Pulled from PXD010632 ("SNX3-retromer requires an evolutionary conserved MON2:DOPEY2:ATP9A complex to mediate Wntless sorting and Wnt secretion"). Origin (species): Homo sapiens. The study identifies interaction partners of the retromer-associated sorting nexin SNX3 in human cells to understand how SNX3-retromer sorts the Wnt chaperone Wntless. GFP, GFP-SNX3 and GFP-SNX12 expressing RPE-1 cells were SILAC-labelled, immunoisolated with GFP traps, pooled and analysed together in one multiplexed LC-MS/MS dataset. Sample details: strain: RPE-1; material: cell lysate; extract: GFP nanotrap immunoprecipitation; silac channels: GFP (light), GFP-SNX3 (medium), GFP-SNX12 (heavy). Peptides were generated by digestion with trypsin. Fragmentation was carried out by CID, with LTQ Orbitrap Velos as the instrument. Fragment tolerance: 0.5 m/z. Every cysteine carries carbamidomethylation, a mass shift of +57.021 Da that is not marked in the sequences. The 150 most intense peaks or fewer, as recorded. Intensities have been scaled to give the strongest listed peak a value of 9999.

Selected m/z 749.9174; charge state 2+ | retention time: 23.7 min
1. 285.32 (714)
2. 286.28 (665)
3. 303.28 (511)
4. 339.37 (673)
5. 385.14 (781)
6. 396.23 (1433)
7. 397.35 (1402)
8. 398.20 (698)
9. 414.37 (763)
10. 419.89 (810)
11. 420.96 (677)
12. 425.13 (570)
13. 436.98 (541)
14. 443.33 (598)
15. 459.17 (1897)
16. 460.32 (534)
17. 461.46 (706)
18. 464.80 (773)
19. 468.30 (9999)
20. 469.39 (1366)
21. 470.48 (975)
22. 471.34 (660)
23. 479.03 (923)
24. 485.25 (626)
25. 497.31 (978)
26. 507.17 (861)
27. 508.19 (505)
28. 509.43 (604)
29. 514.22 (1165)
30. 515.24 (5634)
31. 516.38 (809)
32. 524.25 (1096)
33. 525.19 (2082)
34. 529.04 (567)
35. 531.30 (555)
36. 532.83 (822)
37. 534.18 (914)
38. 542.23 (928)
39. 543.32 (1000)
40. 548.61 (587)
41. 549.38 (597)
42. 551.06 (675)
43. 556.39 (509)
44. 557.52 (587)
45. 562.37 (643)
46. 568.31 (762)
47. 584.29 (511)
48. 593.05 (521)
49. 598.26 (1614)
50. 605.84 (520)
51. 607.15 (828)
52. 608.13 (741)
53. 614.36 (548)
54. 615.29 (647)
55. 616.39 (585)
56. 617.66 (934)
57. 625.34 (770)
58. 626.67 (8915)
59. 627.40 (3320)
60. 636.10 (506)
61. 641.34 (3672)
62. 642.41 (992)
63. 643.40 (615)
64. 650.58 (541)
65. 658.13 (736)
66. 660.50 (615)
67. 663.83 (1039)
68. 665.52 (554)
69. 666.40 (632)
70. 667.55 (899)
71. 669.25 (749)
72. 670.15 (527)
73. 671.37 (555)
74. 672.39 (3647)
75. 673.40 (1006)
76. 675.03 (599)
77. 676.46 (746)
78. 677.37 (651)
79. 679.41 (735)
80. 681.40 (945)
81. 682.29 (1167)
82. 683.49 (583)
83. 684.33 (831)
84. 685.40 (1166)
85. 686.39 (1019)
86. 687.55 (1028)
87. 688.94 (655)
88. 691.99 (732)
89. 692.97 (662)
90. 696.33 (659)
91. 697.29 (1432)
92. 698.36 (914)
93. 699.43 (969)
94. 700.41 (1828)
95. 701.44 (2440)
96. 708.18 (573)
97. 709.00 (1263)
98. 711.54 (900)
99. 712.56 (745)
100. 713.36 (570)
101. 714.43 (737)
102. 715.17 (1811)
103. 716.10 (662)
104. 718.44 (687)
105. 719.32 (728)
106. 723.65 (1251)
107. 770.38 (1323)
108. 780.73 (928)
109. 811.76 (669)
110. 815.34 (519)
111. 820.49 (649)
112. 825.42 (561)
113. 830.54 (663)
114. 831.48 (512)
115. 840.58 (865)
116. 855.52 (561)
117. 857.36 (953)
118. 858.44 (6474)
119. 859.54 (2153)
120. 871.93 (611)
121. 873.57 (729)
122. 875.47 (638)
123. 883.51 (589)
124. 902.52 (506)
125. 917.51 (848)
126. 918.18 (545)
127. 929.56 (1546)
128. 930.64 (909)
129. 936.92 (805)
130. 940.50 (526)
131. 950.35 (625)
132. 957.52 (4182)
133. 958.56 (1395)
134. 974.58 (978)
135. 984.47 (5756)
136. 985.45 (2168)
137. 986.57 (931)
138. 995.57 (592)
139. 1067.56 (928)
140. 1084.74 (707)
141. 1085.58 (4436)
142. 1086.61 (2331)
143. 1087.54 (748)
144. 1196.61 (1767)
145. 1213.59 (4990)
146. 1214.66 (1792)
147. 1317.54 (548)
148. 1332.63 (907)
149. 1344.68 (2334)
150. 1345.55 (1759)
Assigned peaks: 542.23 is y4 | 641.34 is y5 | 770.38 is y6 | 883.51 is y7 | 984.47 is y8 | 1196.61 is y10 | 1332.63 is y11 | 303.28 is b2 | 515.24 is b4 | 858.44 is b7 | 957.52 is b8 | 1085.58 is b9 | 1213.59 is b10 | 1344.68 is b11 | 396.23 is y3-H2O | 524.25 is y4-H2O | 525.19 is y4-NH3 | 497.31 is b4-H2O | 940.50 is b8-NH3 | 1067.56 is b9-H2O | 701.44 is a6 | 929.56 is a8 | 516.38 is b4 isotope | 642.41 is y5 isotope | 859.54 is b7 isotope | 958.56 is b8 isotope | 985.45 is y8 isotope | 1086.61 is b9 isotope | 1214.66 is b10 isotope | 1345.55 is b11 isotope
Likeliest peptide: R[Label:13C(6)15N(4)]K[Label:13C(6)15N(2)]PDTIEVQQMK[Label:13C(6)15N(2)]
How sure: 0.99
Other possibilities: -
PTMs: a heavy SILAC label on R1, a heavy SILAC label on K2 and a heavy SILAC label on K12
Error: +1.3 ppm
Share of listed intensity explained: 37%
Bond coverage: 10 of 11
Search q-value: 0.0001
Residues the ladder does not order: P3-D4